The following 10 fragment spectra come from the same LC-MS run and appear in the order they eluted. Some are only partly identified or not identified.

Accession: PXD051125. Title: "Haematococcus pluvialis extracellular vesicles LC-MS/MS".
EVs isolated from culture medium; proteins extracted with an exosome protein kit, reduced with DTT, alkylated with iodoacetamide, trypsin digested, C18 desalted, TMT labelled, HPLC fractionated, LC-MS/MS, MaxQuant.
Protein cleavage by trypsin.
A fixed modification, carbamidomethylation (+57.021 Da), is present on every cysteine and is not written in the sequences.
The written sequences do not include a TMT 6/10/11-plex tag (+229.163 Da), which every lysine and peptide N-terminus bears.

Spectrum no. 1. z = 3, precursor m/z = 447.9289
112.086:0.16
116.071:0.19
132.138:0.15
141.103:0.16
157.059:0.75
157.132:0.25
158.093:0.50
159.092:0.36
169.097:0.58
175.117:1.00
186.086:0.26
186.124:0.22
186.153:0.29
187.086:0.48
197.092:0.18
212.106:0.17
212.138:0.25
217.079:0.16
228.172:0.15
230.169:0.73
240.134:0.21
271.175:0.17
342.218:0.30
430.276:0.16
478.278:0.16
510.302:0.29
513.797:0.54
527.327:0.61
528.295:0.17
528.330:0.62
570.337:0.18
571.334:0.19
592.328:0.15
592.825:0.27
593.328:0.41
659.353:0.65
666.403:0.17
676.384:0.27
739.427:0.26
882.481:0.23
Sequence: NVTDRPAALR - fair
Measured neutral mass: 1340.765 Da
Ion assignments:
immonium R-NH3: 112.086
y(1)-NH3: 158.093
y(1): 175.117
whole tag: 230.169
int. PAA: 240.134
y(2)-NH3: 271.175
y(6)(2+): 342.218
y(4): 430.276
y(5)-NH3: 510.302
y(5): 527.327
b(4): 659.353
y(6)-NH3: 666.403
y(8)-NH3: 882.481

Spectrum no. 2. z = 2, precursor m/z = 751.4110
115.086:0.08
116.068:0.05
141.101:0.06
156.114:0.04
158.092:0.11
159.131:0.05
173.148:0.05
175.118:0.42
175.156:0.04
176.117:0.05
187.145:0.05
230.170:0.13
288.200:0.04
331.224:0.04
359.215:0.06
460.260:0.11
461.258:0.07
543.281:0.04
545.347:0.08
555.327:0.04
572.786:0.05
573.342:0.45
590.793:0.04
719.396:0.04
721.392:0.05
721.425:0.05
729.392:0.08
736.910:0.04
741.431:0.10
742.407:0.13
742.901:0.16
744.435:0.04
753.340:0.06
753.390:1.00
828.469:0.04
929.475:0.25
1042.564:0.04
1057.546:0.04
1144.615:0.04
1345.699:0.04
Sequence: ETLPASNNGTLR - good
Modified residues: only the fixed ones | Matched intensity: 52% | Measured neutral mass: 1500.807 Da | Stretches of unproven order: P4-A5, N7-T10
Ion assignments:
y(1)-NH3: 158.092
y(1): 175.118
whole tag: 230.170
y(2): 288.200
a(1): 331.224
b(1): 359.215
b(2): 460.260
y(5)-NH3: 543.281
a(3): 545.347
b(3)-H2O: 555.327
b(3): 573.342
b(5): 741.431
parent-H2O(2+): 742.407
parent-NH3(2+): 742.901
b(6): 828.469
y(9): 929.475
y(10): 1042.564

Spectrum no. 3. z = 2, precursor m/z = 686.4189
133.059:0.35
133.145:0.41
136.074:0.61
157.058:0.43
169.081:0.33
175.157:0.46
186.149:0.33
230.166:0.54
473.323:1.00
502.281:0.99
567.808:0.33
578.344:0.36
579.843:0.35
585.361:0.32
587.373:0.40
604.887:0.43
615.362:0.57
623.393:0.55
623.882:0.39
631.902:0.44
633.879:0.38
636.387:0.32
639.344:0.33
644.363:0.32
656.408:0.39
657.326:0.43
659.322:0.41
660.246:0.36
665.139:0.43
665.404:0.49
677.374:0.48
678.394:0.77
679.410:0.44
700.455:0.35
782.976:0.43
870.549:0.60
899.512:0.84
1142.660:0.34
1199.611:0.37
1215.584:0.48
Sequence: GSQLGQVPK - tentative
Measured neutral mass: 1370.823 Da
Ion assignments:
y(2): 473.323
b(3): 502.281
a(4): 587.373
b(4): 615.362
y(4): 700.455
y(6): 870.549
b(7): 899.512

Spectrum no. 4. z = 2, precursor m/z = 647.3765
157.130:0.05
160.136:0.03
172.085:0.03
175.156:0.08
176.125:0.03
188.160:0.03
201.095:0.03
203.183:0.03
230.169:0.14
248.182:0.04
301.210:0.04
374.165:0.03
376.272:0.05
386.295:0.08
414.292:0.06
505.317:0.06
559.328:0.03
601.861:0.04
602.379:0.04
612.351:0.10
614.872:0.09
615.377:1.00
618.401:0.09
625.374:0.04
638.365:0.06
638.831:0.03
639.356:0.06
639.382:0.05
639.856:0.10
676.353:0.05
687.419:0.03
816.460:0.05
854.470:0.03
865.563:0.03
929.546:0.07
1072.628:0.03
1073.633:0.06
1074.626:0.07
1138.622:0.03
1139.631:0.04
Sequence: no reliable match
Measured neutral mass: 1292.738 Da

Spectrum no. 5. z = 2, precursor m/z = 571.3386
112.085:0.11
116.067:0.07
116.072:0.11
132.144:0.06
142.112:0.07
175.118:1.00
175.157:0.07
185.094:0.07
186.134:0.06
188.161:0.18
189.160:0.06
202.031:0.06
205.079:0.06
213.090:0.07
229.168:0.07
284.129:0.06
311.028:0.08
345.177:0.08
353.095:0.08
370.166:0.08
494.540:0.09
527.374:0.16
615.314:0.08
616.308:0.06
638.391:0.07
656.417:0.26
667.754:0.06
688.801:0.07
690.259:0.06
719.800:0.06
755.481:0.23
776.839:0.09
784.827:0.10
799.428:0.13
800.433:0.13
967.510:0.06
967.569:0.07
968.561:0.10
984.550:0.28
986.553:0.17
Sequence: unidentified
Measured neutral mass: 1140.663 Da

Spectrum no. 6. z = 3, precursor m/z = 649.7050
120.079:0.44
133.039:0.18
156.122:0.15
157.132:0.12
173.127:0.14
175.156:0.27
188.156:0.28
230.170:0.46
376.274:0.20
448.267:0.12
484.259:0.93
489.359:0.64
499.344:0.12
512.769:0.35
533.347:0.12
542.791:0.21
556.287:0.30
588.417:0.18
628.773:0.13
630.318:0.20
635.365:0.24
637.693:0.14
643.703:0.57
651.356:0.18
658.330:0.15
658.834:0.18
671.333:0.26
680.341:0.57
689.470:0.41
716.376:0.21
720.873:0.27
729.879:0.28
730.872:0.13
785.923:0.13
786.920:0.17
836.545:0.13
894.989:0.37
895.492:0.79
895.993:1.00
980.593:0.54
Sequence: unidentified
Measured neutral mass: 1946.093 Da

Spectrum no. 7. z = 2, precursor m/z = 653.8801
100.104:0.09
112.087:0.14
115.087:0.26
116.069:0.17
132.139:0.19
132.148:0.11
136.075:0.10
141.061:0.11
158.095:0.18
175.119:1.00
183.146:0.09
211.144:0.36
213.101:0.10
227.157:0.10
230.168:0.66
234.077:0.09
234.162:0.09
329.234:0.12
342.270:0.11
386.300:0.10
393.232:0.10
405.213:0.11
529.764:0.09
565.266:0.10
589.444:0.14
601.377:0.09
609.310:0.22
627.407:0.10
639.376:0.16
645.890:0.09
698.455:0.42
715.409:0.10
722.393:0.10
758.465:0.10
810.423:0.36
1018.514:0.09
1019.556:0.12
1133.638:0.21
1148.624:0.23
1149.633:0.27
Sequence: YTDISPLLR - fair
Measured neutral mass: 1305.746 Da
Ion assignments:
immonium R-NH3: 112.087
immonium Y: 136.075
y(1)-NH3: 158.095
y(1): 175.119
whole tag: 230.168
b(1): 393.232
b(3): 609.310
y(6): 698.455
b(4): 722.393
b(7): 1019.556

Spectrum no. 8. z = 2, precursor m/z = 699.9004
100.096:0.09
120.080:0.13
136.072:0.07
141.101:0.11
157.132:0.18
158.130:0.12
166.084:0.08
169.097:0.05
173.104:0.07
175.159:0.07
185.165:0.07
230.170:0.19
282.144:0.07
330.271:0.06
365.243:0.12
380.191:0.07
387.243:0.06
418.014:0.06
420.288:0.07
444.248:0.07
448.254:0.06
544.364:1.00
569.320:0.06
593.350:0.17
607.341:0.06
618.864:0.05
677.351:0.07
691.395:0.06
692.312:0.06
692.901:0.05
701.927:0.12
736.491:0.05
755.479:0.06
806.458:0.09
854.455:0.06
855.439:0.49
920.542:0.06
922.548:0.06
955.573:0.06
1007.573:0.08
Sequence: not identified
Measured neutral mass: 1397.786 Da

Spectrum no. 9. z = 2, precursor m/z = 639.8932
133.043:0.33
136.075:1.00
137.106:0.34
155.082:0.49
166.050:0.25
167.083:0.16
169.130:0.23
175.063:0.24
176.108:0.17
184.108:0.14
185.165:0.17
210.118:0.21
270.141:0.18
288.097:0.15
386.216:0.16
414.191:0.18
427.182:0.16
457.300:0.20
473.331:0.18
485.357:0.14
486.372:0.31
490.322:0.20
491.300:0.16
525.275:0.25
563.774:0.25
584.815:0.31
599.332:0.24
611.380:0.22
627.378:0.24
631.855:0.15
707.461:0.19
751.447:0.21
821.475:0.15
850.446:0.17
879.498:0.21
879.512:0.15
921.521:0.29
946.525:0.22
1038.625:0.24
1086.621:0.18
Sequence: unknown
Measured neutral mass: 1277.772 Da

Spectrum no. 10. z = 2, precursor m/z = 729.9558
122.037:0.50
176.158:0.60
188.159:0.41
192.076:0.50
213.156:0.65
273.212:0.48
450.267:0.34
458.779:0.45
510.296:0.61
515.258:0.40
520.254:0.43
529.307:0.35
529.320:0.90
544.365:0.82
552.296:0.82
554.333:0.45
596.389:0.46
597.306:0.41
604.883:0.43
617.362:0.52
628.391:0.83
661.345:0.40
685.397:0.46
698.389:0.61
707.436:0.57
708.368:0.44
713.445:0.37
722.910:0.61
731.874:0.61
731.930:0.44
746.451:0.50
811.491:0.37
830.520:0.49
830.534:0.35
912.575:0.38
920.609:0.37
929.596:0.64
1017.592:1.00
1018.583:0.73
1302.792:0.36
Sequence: unassigned
Measured neutral mass: 1457.897 Da